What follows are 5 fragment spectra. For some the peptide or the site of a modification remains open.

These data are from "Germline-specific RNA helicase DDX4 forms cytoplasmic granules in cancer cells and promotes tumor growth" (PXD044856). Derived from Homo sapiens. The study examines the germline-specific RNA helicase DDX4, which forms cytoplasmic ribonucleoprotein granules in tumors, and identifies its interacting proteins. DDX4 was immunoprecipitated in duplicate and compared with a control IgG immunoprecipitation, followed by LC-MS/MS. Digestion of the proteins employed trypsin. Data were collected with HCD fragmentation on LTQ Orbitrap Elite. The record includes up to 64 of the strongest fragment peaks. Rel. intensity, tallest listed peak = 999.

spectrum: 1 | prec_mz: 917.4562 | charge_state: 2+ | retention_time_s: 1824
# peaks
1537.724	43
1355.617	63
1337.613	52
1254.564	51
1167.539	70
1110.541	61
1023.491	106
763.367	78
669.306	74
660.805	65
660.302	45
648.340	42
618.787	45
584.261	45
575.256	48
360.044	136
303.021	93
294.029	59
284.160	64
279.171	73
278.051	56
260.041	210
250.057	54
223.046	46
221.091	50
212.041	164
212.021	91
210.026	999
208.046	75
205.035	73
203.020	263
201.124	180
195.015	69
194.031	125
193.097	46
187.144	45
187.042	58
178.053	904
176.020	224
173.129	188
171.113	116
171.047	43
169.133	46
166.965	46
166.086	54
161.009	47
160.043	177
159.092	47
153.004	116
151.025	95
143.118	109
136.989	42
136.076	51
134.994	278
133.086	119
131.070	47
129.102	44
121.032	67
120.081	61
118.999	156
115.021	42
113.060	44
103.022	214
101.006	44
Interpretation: AVTGYRDPYSGSTISLF (firm, 99%)
Modifications: none
Theoretical neutral mass: 1832.8945 Da
Organism: Homo sapiens
Measured neutral mass: 1832.898 Da
Residues the ladder does not order: A1-V2, T3-R6, P8-Y9, I14-S15
Peak assignments: b2 at 171.11; a2 at 143.12; b9 at 1023.49; b7 at 763.37; b13-H2O++ at 669.31; y2 at 279.17; b11 at 1167.54; b13 at 1355.62; b10 at 1110.54; imm(F) at 120.08; y1 at 166.09; b13-H2O at 1337.61; imm(Y) at 136.08; b12 at 1254.56; b12-H2O++ at 618.79; b15-H2O at 1537.72; b6 at 648.34

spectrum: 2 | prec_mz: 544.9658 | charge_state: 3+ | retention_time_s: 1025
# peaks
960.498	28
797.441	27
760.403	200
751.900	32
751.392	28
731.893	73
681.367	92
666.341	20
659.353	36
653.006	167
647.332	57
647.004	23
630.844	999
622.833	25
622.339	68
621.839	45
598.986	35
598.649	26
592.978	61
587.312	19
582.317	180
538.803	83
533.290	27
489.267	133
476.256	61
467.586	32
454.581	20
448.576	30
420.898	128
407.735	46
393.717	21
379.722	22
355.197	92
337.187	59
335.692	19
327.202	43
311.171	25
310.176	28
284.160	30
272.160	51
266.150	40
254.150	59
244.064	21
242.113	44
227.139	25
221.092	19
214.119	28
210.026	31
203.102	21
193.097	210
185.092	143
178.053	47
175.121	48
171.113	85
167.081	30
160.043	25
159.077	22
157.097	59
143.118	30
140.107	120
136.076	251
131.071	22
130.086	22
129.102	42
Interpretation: LGTTPSVYGGAGGR[Methyl]GIR (fair, 75%)
Measured neutral mass: 1631.876 Da
Peak assignments: y13++ at 630.84; imm(Y) at 136.08; YG-CO internal at 193.10; y16++ at 760.40; y12++ at 582.32; PS internal at 185.09; y10++ at 489.27; y14++ at 681.37; b4-H2O at 355.20; b2 at 171.11; y11++ at 538.80; y15++ at 731.89; y13-H2O++ isotope at 622.34; b3-H2O at 254.15; PS-CO internal at 157.10; b3 at 272.16; y1 at 175.12; y9++ at 407.74; y13-H2O++ at 621.84; PSV-H2O internal at 266.15; y16-H2O++ isotope at 751.90; PS-H2O internal at 167.08; a2 at 143.12; PSV internal at 284.16; y16-H2O++ at 751.39; y10-NH3 at 960.50; y9-NH3 at 797.44; GT internal at 159.08; TT internal at 203.10; y14+++ at 454.58; YG internal at 221.09

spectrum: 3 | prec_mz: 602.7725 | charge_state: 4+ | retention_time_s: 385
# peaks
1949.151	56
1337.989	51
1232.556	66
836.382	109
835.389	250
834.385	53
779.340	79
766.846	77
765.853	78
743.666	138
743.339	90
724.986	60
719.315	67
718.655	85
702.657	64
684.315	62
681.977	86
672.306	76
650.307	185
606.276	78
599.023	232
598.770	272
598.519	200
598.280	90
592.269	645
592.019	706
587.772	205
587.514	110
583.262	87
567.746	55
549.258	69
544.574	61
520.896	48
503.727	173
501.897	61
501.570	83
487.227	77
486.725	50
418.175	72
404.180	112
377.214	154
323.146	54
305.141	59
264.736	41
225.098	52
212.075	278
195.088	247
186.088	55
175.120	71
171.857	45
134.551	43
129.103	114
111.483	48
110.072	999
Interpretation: HGQSGSSGHGRQ[Deamidated]GTTHGQTGDTTR (tentative, 60%); else HGQSGSSGHGRQGTTHGQ[Deamidated]TGDTTR (speculative, 15%)
The peaks do not settle the modification site.
Measured neutral mass: 2407.061 Da
Peak assignments, taking the likeliest candidate: imm(H) at 110.07; prec-NH3++++ isotope at 598.77; y8 at 835.39; b2 at 195.09; prec-NH3++++ 2nd isotope at 599.02; y11++ at 587.77; prec-NH3++++ at 598.52; y6 at 650.31; y3 at 377.21; prec-H2O++++ at 598.28; y13-NH3++ at 672.31; b9++ at 418.18; y1 at 175.12; y5 at 549.26; b3-H2O at 305.14; b3 at 323.15; b5-H2O++ at 225.10; y9++ at 486.73

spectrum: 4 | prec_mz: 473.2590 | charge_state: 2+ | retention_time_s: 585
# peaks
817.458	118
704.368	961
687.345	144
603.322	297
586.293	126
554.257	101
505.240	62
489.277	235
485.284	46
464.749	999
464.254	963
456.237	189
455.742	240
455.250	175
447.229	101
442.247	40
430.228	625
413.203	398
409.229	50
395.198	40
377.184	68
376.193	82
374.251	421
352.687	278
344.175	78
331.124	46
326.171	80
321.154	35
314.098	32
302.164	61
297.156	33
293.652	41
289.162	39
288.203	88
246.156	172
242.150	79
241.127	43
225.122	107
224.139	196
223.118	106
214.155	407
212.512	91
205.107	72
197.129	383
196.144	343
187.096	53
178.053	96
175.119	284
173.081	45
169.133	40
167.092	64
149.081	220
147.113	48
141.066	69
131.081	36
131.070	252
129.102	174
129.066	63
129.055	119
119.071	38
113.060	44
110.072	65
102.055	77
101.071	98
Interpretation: QLTNDKAR (firm, 99%)
Modifications: none
Theoretical neutral mass: 944.5039 Da
Organism: Homo sapiens
Measured neutral mass: 944.503 Da
Residues the ladder does not order: none
Peak assignments: prec-NH3++ at 464.75; prec-H2O++ at 464.25; y6 at 704.37; y3 at 374.25; a2 at 214.16; y5 at 603.32; y1 at 175.12; y6++ at 352.69; y4 at 489.28; b2-H2O at 224.14; y2 at 246.16; y6-NH3 at 687.35; y5-NH3 at 586.29; y7 at 817.46; b2-NH3 at 225.12; b5-H2O at 554.26; a1 at 101.07; b3-NH3 at 326.17; b2 at 242.15; y6-NH3++ at 344.18; y5++ at 302.16; y7++ at 409.23; TND internal at 331.12; y5-NH3++ at 293.65

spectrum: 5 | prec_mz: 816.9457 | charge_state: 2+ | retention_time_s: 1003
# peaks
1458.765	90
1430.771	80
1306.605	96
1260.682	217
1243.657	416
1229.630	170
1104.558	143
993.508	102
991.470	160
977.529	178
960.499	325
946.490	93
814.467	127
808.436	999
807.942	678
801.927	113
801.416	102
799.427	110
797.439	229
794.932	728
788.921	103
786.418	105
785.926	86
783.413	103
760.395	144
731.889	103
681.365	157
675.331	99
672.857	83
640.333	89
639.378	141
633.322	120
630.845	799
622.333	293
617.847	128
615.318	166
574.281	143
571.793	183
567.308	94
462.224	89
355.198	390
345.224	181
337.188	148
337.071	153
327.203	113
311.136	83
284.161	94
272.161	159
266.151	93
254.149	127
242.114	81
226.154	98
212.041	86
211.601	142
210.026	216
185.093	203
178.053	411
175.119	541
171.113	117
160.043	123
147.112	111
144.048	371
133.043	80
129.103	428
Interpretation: LGTTPSVYGGAGGR[Methyl]GIR (fair, 80%)
Measured neutral mass: 1631.877 Da
Peak assignments: prec-NH3++ at 808.44; y13++ at 630.85; prec-H2O++ at 807.94; y1 at 175.12; y13-NH3 at 1243.66; b4-H2O at 355.20; y10-NH3 at 960.50; y13-NH3++ at 622.33; y9-NH3 at 797.44; y13 at 1260.68; PS internal at 185.09; y3 at 345.22; y10 at 977.53; b3 at 272.16; y14++ at 681.37; y16++ at 760.40; b3-H2O at 254.15; y9 at 814.47; b2 at 171.11; y15++ at 731.89; b8-H2O at 801.42; PSV internal at 284.16; PSV-H2O internal at 266.15; b16 at 1458.77; y14-NH3++ at 672.86; a16 at 1430.77